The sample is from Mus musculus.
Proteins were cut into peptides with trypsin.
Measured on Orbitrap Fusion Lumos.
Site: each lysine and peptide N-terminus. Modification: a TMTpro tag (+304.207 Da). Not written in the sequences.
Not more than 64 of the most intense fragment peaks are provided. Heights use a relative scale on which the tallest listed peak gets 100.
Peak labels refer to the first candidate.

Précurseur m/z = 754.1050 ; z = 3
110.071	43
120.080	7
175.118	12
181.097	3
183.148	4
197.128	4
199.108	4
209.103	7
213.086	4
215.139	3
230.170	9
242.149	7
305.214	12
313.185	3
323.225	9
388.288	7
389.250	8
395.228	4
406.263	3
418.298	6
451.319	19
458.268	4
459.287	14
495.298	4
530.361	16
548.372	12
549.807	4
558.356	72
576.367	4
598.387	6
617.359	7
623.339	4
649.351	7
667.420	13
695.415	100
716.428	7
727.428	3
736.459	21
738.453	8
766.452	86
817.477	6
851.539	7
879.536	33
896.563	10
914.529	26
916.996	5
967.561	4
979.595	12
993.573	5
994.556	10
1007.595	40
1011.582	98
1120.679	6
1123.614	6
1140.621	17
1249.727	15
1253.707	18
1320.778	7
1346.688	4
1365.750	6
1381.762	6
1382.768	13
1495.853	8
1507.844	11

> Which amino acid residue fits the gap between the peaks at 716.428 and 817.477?
Spacing 101.049 -> threonine (T), residue mass 101.048.

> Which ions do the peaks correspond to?
695.415 → b4
1011.582 → y9
766.452 → b5
558.356 → b3
110.071 → imm. H
1007.595 → b7
879.536 → b6
914.529 → y8
1253.707 → y11
1140.621 → y10
530.361 → a3
1249.727 → b9
459.287 → b2
667.420 → a4
305.214 → intact tag
979.595 → a7
175.118 → y1
994.556 → y9-NH3
389.250 → y3
738.453 → a5
242.149 → int LQ
209.103 → int HA
617.359 → y5
716.428 → y6
851.539 → a6
1381.762 → y12
1120.679 → b8
817.477 → y7
993.573 → y9-H2O
395.228 → int PPTV
197.128 → int TL-H2O
495.298 → b7-H2O++
623.339 → int PPTVVE
199.108 → int PT
215.139 → int TL
181.097 → int PT-H2O
313.185 → int ALQ

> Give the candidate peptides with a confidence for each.
PGVHALQLEPPTVVETLR, probability 0.99

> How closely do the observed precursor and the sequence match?
Computed m/z 754.1043, giving +0.9 ppm error.

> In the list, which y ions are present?
y1, y3, y5, y6, y7, y8, y9, y10, y11 and y12.